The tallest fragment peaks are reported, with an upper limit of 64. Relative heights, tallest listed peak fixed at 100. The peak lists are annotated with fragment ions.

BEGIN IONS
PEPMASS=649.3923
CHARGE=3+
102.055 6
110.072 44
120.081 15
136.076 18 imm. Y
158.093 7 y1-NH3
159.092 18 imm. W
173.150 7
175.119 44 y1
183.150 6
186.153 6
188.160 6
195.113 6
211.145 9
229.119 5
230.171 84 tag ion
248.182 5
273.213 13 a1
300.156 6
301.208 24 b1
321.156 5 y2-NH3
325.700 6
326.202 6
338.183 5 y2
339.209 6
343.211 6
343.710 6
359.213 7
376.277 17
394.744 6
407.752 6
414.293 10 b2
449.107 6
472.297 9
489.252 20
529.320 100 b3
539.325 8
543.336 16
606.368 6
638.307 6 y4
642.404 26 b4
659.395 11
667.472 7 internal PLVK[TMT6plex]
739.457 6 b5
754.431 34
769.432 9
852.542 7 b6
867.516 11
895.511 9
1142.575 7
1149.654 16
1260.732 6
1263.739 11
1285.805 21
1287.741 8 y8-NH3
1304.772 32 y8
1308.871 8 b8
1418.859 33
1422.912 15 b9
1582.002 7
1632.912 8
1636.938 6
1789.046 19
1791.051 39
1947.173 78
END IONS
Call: [TMT6plex]-ALDIPLVK[TMT6plex]NWYR
How sure: 99%
Mods: a TMT 6/10/11-plex tag on the N-terminus and a TMT 6/10/11-plex tag on K8
Chemical formula: C87[13C]8H150N20[15N]2O21
Monoisotopic mass: 1945.1555 Da
Error: -0.2 ppm
Intensity explained: 43%
Protein: Pre-mRNA-processing-splicing factor 8 (PRPF8, Q6P2Q9)
Protein positions: 421-432
Taxon: Homo sapiens
Observed mass: 1945.155 Da
Residues whose order the peaks leave open: V7-K8

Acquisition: This sample is of Homo sapiens origin. Experimental condition: strain: iPSC line with NKX2-1 GFP and SFTPC tdTomato reporters; material: iPSC-derived alveolar epithelial type 2 cells; genotype: doxycycline-inducible KRAS G12D in AAVS1; extract: whole proteome; tmt mix: doxycycline vs vehicle. Protease used: trypsin. Analysis was carried out on Q Exactive HF-X. The peak lists were processed by MaxQuant, which moves fragments of known charge to their 1+ m/z.